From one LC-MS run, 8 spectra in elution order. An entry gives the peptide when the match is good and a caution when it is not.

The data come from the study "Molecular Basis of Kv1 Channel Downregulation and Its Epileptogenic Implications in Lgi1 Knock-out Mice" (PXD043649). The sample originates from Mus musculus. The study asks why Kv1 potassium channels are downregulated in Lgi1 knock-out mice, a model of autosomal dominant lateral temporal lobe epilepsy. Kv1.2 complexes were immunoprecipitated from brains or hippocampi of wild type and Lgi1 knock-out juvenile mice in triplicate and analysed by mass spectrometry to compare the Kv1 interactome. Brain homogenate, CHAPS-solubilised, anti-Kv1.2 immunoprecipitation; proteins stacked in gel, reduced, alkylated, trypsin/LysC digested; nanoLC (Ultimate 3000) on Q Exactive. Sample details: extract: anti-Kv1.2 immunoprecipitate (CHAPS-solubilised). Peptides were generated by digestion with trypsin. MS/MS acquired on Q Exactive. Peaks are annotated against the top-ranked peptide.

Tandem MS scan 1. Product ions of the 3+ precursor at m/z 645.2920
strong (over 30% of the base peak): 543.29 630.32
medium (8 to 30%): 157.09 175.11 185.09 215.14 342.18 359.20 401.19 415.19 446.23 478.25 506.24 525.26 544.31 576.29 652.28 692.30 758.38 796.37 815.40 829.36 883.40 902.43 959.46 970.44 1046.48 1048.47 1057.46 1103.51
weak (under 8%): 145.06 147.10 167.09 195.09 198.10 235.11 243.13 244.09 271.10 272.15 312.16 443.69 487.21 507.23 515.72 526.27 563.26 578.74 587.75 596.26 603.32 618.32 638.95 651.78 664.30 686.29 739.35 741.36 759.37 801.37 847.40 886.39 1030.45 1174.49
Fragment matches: no assignments
Candidate sequences: none found
Observed mass: 1932.854 Da

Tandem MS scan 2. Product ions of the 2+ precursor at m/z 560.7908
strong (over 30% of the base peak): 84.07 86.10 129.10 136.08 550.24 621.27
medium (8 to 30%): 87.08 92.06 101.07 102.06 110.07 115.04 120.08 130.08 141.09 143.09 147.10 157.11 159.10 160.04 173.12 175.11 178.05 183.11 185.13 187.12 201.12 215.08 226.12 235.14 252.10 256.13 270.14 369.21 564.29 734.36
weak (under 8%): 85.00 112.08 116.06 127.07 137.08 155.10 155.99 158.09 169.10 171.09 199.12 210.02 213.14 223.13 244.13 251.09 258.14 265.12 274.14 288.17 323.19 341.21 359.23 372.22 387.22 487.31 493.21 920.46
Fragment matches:
y4 493.21
y5 +G 550.24
y6 +A 621.27
y7 +L 734.36
y9 +SV 920.46
b2 +IS 201.12
b4 +SV 387.22
b2-H2O 183.11
b3-H2O 270.14
b4-H2O 369.21
a4 359.23
int. SSV-H2O 256.13
int. SSV 274.14
immonium L/I 86.10
Candidate sequences:
#1 ISSVLAGGSC(+57.02)R(+14.02) [0.50]
Observed mass: 1119.567 Da

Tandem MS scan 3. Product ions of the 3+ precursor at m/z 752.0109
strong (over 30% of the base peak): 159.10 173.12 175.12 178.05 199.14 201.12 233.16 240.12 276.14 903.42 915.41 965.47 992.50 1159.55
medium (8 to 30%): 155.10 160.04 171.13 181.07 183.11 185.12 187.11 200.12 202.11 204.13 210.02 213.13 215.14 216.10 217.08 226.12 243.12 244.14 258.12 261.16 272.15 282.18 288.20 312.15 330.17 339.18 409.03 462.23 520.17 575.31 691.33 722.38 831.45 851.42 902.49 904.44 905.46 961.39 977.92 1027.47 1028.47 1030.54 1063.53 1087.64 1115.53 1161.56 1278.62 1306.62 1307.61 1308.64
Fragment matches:
y4 462.23
y5 +I 575.31
y6 +F 722.38
y7 +E 851.42
y8 +N 965.47
y10 +GH 1159.55
y11 +F 1306.62
b2 +IS 201.12
b2-H2O 183.11
b3-H2O 282.18
Candidate sequences:
#1 ISVC(+57.02)DEDKFGHNEFIGETR with an M+1 precursor [0.70]
Observed mass: 2253.011 Da (M+1 peak)

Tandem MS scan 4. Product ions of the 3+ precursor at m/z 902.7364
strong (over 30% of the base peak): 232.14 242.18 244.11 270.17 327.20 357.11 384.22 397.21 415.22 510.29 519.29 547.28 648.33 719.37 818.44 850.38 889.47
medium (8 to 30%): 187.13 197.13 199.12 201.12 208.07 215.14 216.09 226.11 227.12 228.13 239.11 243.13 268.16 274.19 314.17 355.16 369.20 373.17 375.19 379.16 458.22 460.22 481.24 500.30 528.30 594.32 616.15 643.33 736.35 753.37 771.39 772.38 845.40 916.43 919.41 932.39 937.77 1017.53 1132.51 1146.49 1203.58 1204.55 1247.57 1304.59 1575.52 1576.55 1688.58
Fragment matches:
y2 +GR 232.14
y5 +SLD 547.28
y6 +T 648.33
y7 +A 719.37
y8 +V 818.44
y9 +A 889.47
b3 +KDE 373.17
b3-H2O 355.16
Candidate sequences:
#1 KDEPEEEEDDEDDLKAVATSLDGR with an M+1 precursor [0.90]
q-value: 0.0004 | Protein: Serine/threonine-protein kinase WNK2 (Wnk2, Q3UH66) | Observed mass: 2705.187 Da (M+1 peak)

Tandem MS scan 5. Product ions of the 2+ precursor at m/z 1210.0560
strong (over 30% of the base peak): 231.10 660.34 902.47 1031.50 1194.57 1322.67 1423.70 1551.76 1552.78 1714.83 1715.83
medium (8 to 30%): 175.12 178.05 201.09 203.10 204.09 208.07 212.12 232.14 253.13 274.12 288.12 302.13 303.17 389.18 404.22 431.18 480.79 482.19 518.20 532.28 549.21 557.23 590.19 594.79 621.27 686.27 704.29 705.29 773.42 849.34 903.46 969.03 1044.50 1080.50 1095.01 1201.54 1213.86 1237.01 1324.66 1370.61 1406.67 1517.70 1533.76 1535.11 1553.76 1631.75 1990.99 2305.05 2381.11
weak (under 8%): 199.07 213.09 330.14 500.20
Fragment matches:
y1 +R 175.12
y2 +G 232.14
y4 +TA 404.22
y5 +Q 532.28
y6 +Q 660.34
y7 +L 773.42
y8 +E 902.47
y9 +E 1031.50
y10 +Y 1194.57
y11 +K 1322.67
y12 +T 1423.70
y13 +Q 1551.76
y14 +Y 1714.83
b2 +TE 231.10
b3 +A 302.13
b4 +E 431.18
b5 +S 518.20
b6 +W 704.29
y12-NH3 1406.67
y13-H2O 1533.76
b2-H2O 213.09
b5-H2O 500.20
b6-H2O 686.27
b7-H2O 849.34
a2 203.10
int. EA 201.09
int. SW 274.12
int. AES 288.12
b6 13C 705.29
y14 13C 1715.83
Candidate sequences:
#1 TEAESWYQTKYEELQQTAGR with an M+1 precursor [0.75]
#2 TEAESWYQ(+0.98)TKYEELQQTAGR [0.15]
Deamidation and a 13C precursor both add about 1 Da.
Observed mass: 2418.097 Da (M+1 peak)

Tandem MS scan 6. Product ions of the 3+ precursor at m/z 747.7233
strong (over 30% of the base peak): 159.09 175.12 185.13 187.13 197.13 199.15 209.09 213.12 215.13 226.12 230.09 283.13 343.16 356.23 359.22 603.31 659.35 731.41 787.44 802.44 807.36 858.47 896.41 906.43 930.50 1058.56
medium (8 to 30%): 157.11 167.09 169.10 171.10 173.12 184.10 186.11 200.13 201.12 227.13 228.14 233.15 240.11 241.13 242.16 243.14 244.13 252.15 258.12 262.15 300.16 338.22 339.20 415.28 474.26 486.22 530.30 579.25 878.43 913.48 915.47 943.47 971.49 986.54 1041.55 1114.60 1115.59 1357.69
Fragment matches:
y1 +R 175.12
y4 +DLA 474.26
y5 +E 603.31
y6 +K 731.41
y7 +A 802.44
y8 +Q 930.50
y9 +Q 1058.56
y12 +DAL 1357.69
y16 2+ 943.47
b2 +NK 243.14
b3 +L 356.23
y1-H2O 157.11
y8-NH3 913.48
y9-NH3 1041.55
b2-NH3 226.12
b3-H2O 338.22
b3-NH3 339.20
b4-NH3 2+ 227.13
int. LND 343.16
int. LE(+57.02)DA 486.22
Candidate sequences:
#1 NKLNDLE(+57.02)DALQQAKEDLAR [0.30]
#2 NKLND(+57.02)LEDALQQAKEDLAR [0.30]
#3 NKLNDLED(+57.02)ALQQAKEDLAR [0.10]
Same sequence; the site is what is uncertain.
Observed mass: 2240.148 Da

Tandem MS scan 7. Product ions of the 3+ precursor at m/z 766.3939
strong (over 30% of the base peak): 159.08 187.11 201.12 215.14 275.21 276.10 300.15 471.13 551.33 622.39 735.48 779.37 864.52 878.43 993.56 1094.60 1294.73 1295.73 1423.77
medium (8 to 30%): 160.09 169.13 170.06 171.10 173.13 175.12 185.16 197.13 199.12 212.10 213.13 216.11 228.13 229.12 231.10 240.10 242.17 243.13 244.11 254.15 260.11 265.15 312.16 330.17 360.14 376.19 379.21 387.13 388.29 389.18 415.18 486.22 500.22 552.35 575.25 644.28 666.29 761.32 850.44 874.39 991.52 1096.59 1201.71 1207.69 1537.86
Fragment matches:
y2 +KK 275.21
y3 +L 388.29
y5 +AY 622.39
y6 +L 735.48
y7 +E 864.52
y8 +E 993.56
y9 +T 1094.60
y10 +L 1207.69
y11 +S 1294.73
y12 +E 1423.77
b3 +ADL 300.15
b4 +E(+57.02) 486.22
b6 +M(+15.99)Q 761.32
b7 +I 874.39
a2 159.08
int. IES-H2O 312.16
int. IES 330.17
int. TEE 360.14
int. M(+15.99)QI 389.18
int. DLE(+57.02) 415.18
int. LE(+57.02)M(+15.99)Q 575.25
y11 13C 1295.73
Candidate sequences:
#1 ADLE(+57.02)M(+15.99)QIESLTEELAYLKK [0.65]
Observed mass: 2296.160 Da

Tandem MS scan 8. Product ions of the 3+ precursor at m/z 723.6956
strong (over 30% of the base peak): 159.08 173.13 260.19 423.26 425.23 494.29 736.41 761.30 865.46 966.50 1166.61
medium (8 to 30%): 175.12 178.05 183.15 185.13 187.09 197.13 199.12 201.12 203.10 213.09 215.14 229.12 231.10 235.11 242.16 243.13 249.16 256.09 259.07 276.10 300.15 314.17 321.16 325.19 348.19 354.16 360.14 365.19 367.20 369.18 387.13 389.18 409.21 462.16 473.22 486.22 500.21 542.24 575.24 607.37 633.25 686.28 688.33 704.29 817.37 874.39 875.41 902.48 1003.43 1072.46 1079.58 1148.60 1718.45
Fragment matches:
y2 +LK 260.19
y3 +Y 423.26
y4 +A 494.29
y5 +L 607.37
y6 +E 736.41
y7 +E 865.46
y8 +T 966.50
y9 +L 1079.58
y10 +S 1166.61
b3 +ADL 300.15
b4 +E(+57.02) 486.22
b5 +M(+15.99) 633.25
b6 +Q 761.30
b7 +I 874.39
b8 +E 1003.43
y10-H2O 1148.60
b9-H2O 1072.46
a2 159.08
int. SL-CO 173.13
int. LT-H2O 197.13
int. SL 201.12
int. TE-CO 203.10
int. TE-H2O 213.09
int. LT 215.14
int. DL 229.12
int. TE 231.10
int. AY 235.11
int. IE 243.13
int. M(+15.99)Q 276.10
int. ELA 314.17
int. LAY 348.19
int. TEE 360.14
int. M(+15.99)QI 389.18
int. E(+57.02)M(+15.99)Q 462.16
int. LTEE 473.22
int. LE(+57.02)M(+15.99)Q 575.24
Candidate sequences:
#1 ADLE(+57.02)M(+15.99)QIESLTEELAYLK [0.70]
Observed mass: 2168.065 Da